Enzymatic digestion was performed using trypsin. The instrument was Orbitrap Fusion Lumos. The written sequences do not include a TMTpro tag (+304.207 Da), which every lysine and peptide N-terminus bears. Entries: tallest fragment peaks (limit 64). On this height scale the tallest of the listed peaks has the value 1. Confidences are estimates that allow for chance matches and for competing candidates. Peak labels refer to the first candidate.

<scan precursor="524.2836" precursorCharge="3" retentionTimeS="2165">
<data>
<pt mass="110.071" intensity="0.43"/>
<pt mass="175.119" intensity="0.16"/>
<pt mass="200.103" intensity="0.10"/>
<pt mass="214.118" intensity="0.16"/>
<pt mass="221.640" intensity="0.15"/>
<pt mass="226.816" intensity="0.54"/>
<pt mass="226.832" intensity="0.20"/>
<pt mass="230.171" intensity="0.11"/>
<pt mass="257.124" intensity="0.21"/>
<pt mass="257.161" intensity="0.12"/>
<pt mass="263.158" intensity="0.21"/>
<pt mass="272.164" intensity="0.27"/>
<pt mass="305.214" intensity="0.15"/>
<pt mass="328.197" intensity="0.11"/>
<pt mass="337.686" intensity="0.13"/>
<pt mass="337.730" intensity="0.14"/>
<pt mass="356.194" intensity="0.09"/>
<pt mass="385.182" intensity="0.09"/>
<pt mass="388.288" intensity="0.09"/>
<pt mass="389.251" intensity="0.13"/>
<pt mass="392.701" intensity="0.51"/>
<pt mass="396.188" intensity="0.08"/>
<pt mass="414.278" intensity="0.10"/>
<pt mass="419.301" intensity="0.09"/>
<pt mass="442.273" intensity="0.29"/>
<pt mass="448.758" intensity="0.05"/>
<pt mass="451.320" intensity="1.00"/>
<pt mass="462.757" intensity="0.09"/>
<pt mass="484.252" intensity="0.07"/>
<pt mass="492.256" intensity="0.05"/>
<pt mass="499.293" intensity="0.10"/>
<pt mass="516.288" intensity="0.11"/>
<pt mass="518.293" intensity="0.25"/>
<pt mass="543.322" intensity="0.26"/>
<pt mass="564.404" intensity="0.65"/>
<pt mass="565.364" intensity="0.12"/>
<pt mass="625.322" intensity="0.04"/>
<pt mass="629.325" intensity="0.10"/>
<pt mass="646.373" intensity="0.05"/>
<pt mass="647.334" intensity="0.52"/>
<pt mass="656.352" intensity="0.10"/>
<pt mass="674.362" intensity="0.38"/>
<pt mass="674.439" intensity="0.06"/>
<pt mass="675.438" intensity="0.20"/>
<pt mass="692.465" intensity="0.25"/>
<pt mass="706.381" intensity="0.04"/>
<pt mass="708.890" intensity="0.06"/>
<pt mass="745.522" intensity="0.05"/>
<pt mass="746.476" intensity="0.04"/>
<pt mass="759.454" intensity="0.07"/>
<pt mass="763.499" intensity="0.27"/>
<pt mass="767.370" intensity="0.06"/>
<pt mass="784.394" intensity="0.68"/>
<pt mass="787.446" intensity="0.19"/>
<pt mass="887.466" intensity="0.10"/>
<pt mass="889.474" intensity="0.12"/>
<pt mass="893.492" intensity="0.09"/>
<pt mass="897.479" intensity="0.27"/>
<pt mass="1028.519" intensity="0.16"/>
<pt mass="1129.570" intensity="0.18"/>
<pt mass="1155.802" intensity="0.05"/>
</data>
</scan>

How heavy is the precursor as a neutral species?
The neutral mass is 1569.829 Da, from (m/z − 1.00728) × 3.

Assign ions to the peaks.
* 110.071 = imm H
* 175.119 = y1+
* 221.640 = b1++
* 263.158 = b2-H2O++
* 272.164 = b2++
* 305.214 = whole tag
* 337.686 = b3++
* 389.251 = y3+
* 392.701 = y6++
* 414.278 = a1+
* 442.273 = b1+
* 462.757 = b5++
* 518.293 = y4+
* 543.322 = b2+
* 629.325 = y5-H2O+
* 646.373 = a3+
* 647.334 = y5+
* 656.352 = b3-H2O+
* 674.362 = b3+
* 759.454 = a4+
* 767.370 = y6-NH3+
* 784.394 = y6+
* 787.446 = b4+
* 897.479 = y7+
* 1028.519 = y8+
* 1129.570 = y9+

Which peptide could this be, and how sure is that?
HTMIHEQ(deam)ITR (99%)